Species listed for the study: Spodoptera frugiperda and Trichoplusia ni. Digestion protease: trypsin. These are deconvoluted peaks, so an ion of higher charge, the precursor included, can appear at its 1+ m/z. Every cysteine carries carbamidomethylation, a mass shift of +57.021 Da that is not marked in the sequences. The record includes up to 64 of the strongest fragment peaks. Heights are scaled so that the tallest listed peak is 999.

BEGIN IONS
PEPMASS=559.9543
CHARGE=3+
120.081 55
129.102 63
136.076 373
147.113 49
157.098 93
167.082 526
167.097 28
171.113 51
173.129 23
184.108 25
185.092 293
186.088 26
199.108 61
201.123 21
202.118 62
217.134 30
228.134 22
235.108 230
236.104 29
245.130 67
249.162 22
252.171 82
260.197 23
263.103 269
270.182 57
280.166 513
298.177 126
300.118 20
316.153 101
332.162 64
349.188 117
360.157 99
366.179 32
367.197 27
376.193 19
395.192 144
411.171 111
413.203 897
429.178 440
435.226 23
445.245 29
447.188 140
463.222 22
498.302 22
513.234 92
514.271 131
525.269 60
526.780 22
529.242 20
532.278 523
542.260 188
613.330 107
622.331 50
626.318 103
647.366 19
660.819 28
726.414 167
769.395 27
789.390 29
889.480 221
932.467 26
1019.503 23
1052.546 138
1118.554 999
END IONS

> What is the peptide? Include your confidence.
TPEGQIYYLN(+0.98)HITK 98%

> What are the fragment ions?
129.102  y1-H2O
136.076  Y immonium
147.113  y1
171.113  a2
199.108  b2
445.245  y7++
498.302  y4
513.234  b5
526.780  y8++
613.330  y5
626.318  b6
726.414  y6
789.390  b7
889.480  y7
1052.546  y8

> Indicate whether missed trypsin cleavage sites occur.
It has none.

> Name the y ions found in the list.
y1, y4, y5, y6, y7 and y8.

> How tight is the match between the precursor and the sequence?
Referenced to the computed m/z of 559.9543, the error is 0.0 ppm.

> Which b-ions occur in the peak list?
b2, b5, b6 and b7.